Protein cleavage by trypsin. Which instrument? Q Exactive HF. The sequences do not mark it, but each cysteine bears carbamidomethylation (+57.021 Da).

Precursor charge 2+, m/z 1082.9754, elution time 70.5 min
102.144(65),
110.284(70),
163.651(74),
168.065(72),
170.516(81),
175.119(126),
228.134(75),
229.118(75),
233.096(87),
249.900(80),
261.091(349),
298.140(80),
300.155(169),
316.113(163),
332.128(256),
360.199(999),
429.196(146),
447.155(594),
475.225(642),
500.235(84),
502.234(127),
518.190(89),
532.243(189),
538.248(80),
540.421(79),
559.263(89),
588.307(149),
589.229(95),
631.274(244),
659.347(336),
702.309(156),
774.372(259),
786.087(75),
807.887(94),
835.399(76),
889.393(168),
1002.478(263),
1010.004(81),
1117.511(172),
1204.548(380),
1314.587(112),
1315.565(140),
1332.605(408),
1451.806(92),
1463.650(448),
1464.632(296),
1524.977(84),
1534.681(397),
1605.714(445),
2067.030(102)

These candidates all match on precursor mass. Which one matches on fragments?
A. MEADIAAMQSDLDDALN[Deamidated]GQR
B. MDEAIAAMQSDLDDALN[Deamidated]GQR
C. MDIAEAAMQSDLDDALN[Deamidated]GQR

A (MEADIAAMQSDLDDALN[Deamidated]GQR).

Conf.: 99%
Ions assigned: 175.119 = y_1; 229.118 = int DI; 233.096 = a_2; 261.091 = b_2; 300.155 = int ADI; 316.113 = int EAD; 332.128 = b_3; 360.199 = y_3; 429.196 = int EADI; 447.155 = b_4; 475.225 = y_4; 559.263 = y_10²⁺; 588.307 = y_5; 631.274 = b_6; 659.347 = y_6; 702.309 = b_7; 774.372 = y_7; 889.393 = y_8; 1002.478 = y_9; 1117.511 = y_10; 1204.548 = y_11; 1314.587 = y_12-H2O; 1315.565 = y_12-NH3; 1332.605 = y_12; 1463.650 = y_13; 1534.681 = y_14; 1605.714 = y_15